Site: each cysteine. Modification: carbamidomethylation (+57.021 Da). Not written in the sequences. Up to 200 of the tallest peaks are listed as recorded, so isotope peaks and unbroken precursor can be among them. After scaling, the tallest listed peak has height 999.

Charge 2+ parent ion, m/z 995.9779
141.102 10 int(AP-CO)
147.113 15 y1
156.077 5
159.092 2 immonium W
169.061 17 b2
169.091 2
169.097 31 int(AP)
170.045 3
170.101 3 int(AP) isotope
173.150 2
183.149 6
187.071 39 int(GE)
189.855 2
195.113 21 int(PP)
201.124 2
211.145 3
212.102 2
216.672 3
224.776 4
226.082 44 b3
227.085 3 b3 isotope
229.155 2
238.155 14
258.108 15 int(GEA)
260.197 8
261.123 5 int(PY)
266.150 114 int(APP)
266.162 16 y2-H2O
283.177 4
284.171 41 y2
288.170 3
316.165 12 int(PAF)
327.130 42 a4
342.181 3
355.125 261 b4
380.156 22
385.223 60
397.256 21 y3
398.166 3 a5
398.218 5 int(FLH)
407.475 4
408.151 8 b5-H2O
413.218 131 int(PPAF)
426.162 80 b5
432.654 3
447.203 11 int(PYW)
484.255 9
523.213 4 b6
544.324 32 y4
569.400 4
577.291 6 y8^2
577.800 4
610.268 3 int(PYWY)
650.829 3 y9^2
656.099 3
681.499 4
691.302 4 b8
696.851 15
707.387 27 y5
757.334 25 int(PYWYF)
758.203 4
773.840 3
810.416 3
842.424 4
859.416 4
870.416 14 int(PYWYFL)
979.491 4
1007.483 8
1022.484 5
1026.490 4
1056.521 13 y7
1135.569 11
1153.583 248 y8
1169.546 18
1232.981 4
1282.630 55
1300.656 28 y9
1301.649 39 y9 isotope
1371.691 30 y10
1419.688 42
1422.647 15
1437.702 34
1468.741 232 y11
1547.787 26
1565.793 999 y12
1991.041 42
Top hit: AN[Ammonia-loss]GEAPPAFPYWYFLHK
Confidence: moderate, 75%
Also possible: other (very low, 25%)
Observed mass: 1989.941 Da

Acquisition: Species: Mus musculus. Sample details: material: RNA pull-down eluate from differentiated neuronal cell lysate; extract: desthiobiotinylated RNA affinity purification. enzyme=trypsin. The peptides were measured on Q Exactive HF. Fragment m/z values are singly charged equivalents where a charge could be assigned, and as recorded otherwise.